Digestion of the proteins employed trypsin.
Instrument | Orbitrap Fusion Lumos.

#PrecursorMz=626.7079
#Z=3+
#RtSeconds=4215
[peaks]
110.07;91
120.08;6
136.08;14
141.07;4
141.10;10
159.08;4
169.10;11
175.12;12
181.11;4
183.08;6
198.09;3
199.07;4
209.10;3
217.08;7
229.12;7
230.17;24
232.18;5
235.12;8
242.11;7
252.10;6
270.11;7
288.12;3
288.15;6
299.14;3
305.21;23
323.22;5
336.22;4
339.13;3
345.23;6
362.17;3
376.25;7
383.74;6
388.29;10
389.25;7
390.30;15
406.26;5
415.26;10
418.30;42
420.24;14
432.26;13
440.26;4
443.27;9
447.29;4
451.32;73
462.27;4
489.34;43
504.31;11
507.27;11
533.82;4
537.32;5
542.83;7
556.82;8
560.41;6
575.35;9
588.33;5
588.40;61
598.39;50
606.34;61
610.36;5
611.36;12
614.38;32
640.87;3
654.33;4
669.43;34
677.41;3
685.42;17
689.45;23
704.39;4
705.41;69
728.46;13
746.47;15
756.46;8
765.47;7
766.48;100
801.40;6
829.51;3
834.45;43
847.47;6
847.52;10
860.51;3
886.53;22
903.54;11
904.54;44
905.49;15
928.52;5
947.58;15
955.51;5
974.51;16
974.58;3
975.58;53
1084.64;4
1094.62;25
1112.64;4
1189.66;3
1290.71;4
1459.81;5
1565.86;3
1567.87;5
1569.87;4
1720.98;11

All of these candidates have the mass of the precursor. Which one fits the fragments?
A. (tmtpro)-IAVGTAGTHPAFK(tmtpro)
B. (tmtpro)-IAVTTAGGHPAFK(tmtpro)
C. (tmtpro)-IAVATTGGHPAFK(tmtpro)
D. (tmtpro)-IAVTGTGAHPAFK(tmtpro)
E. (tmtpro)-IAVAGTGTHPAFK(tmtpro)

(D)
Matching b and y ions: 15 for A, 16 for B, 14 for C, 20 for D and 14 for E.

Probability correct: 0.99
Labelled peaks: 110.07: immonium H; 120.08: immonium F; 141.07: int. TG-H2O; 141.10: int. PA-CO; 159.08: int. TG; 169.10: int. PA; 181.11: int. AH-CO; 209.10: int. AH; 235.12: int. HP; 305.21: cleaved tag; 383.74: y4^2; 390.30: a1; 418.30: b1; 451.32: y1; 489.34: b2; 556.82: b9^2; 560.41: a3; 588.40: b3; 598.39: y2; 640.87: b11^2; 669.43: y3; 689.45: b4; 728.46: b5-H2O; 746.47: b5; 766.48: y4; 829.51: b6-H2O; 847.52: b6; 886.53: b7-H2O; 903.54: y5; 904.54: b7; 947.58: a8; 974.58: y6; 975.58: b8; 1084.64: a9; 1094.62: b9-H2O; 1112.64: b9; 1189.66: y9; 1290.71: y10